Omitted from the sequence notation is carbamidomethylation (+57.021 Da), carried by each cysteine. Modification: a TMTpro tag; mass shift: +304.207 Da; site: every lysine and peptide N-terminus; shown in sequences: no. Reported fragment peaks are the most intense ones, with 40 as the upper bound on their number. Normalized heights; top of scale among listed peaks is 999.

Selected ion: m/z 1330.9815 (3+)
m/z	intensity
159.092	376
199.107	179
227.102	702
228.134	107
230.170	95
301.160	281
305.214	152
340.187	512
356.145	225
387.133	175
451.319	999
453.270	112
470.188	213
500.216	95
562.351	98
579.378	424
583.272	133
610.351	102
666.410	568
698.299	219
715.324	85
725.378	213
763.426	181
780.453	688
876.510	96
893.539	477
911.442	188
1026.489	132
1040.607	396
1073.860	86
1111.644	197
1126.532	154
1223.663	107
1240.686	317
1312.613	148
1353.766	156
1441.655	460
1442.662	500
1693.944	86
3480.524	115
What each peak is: y1 (451.319), y2 (579.378), y3 (666.410), y4 (780.453), y5 (893.539), y6 (1040.607), y7 (1111.644), y8 (1240.686), y9 (1353.766), b3 (610.351), b4 (725.378), b6 (911.442), b8 (1126.532), b9 (1312.613), b10 (1441.655), y2-NH3 (562.351), y4-NH3 (763.426), y5-NH3 (876.510), y8-NH3 (1223.663), internal EP-CO (199.107), internal EP (227.102), internal NL (228.134), internal PEL (340.187), internal EPE (356.145), internal CPE (387.133), internal PELI (453.270), internal PEEN (470.188), internal CPEL (500.216), internal PEENL (583.272), internal PEENLD (698.299), imm. W (159.092), whole tag (305.214), b10 13C (1442.662)
Rank 1: GFTDADNTWEPEENLDCPELIEAFLNSQK [confident]
PTMs: only the fixed ones
Formula: C163[13C]14H266N38[15N]4O60S
Error: +2.5 ppm
Explained intensity: 92%
Bond coverage: 15 of 28
Source protein: Chromobox protein homolog 3 (CBX3, Q13185)
Measured neutral mass: 3989.923 Da

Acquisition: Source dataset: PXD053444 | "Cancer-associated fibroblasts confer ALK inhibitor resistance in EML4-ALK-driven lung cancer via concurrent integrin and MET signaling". organism=Homo sapiens. Urea lysis, reduction/alkylation, Lys-C digestion, TMTpro 16-plex labelling, pooling, high-pH reversed-phase fractionation into 24 concatenated fractions; nanoLC C18 120-min gradient, Q Exactive HF-X, top-20 DDA. Sample conditions: run type: fraction series; extract: whole proteome (no phospho-enrichment); tmt channels: vehicle (DMSO) or ALK inhibitor (AL1), monoculture or coculture with fibroblasts, 4 replicates each; fraction: 11. Spectra were acquired by HCD fragmentation.